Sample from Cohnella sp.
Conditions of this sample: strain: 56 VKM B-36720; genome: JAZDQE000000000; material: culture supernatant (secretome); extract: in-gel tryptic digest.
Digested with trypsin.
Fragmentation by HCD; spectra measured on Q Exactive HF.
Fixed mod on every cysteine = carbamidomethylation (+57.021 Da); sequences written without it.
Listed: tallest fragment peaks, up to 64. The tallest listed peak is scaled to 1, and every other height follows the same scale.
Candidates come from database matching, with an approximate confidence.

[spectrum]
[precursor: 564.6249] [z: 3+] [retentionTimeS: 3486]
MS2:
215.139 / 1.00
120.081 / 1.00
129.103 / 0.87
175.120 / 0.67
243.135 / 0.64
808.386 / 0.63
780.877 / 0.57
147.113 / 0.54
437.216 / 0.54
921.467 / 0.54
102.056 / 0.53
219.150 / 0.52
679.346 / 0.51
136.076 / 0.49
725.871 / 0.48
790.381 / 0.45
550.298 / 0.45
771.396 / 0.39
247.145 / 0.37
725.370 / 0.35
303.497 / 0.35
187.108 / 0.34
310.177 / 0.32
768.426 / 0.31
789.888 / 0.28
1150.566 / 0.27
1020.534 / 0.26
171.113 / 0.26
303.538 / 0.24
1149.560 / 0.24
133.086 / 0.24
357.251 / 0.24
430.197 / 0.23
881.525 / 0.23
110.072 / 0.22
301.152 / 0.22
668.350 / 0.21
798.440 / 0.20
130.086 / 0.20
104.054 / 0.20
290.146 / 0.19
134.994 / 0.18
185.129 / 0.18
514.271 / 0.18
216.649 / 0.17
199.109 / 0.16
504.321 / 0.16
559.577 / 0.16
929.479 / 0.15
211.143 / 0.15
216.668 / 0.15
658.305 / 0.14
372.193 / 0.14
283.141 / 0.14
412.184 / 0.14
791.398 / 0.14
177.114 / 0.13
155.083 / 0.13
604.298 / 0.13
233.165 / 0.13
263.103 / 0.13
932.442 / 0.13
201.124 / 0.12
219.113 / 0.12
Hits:
* IEDGKEVIEELFDR [99%]
PTMs: none
Chemical formula: C74H118N18O27
Theoretical neutral mass: 1690.8414 Da
Precursor error: +6.8 ppm
Intensity explained: 53%
Cleavages seen: 11 of 13
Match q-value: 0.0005
Protein match: DNA-directed RNA polymerase subunit beta' (rpoC, A0ABT6T964)
Residues: 830-843
Observed mass: 1690.853 Da
Residues whose order the peaks leave open: D3-K5
Labelled peaks: 102.056 -> imm. E | 120.081 -> imm. F | 175.120 -> y1 | 215.139 -> a2 | 219.113 -> y3++ | 243.135 -> b2 | 263.103 -> FD internal | 290.146 -> y2 | 301.152 -> DGK internal | 430.197 -> EDGK internal | 437.216 -> y3 | 550.298 -> y4 | 679.346 -> y5 | 725.370 -> y12++ | 725.871 -> y12++ M+1 | 771.396 -> b7 | 780.877 -> y13-H2O++ | 789.888 -> y13++ | 790.381 -> y6-H2O | 808.386 -> y6 | 921.467 -> y7 | 1020.534 -> y8 | 1149.560 -> y9 | 1150.566 -> y9 M+1